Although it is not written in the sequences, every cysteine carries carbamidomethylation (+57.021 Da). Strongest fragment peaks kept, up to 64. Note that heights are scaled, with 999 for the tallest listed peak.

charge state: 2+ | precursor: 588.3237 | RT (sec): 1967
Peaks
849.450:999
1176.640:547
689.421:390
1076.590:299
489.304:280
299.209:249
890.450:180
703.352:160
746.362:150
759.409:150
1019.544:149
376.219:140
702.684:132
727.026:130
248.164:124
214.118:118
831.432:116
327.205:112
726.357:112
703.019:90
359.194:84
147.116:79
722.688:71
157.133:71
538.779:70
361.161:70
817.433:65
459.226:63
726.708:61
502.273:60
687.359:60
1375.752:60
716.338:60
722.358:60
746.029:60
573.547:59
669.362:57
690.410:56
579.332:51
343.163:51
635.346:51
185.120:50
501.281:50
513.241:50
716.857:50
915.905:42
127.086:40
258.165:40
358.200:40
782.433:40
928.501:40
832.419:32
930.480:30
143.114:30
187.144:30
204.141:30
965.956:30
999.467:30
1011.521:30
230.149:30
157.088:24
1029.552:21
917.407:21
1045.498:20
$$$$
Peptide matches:
  VGGICTVIQTK (very high)
PTMs: only the fixed ones
Molecular formula: C50H90N14O16S
Monoisotopic mass: 1174.6380 Da
Precursor mass error: -4.4 ppm
Cleavages seen: 9 of 10
Observed mass: 1174.633 Da
Residues whose order the peaks leave open: T6-V7
Annotated peaks:
b(3) 214.118
y(2)-H2O 230.149
y(2) 248.164
a(4) 299.209
b(4) 327.205
y(3)-NH3 359.194
y(3) 376.219
y(4) 489.304
y(9)-H2O++ 501.281
parent-H2O++ 579.332
b(7) 687.359
y(6) 689.421
b(8)-H2O 782.433
y(7)-H2O 831.432
y(7)-NH3 832.419
y(7) 849.450
b(9) 928.501
b(10)-H2O 1011.521
y(9) 1019.544
b(10) 1029.552
y(10) 1076.590

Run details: The protein sample was treated with trypsin for digestion.